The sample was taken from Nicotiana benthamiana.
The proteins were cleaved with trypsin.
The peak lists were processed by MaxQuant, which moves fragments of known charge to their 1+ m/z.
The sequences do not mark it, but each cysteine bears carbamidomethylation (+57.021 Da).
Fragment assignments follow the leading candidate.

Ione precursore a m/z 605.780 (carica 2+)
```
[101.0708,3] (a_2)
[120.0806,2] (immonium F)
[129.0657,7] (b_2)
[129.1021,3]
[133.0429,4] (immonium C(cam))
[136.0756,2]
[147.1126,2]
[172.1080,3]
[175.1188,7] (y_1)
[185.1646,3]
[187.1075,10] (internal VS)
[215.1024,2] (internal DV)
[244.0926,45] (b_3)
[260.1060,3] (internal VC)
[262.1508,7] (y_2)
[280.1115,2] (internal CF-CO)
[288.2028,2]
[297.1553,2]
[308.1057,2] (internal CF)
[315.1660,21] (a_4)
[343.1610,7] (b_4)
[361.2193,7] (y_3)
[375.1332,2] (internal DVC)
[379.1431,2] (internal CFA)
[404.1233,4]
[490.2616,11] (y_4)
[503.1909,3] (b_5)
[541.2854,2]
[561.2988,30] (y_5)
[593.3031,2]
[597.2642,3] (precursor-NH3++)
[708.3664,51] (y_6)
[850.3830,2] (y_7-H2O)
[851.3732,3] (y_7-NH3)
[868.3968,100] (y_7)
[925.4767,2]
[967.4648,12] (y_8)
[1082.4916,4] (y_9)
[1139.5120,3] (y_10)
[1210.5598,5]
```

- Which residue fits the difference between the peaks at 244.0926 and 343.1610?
  gap=99.0684; residue=valine (V); residue mass=99.0684

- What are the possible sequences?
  {"AGDVCFAEVSR": "high"}

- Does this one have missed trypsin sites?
  Count: 0.

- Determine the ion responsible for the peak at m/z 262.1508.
  At m/z 262.1508: y_2, corresponding to the last 2 residues (SR), charge 1+.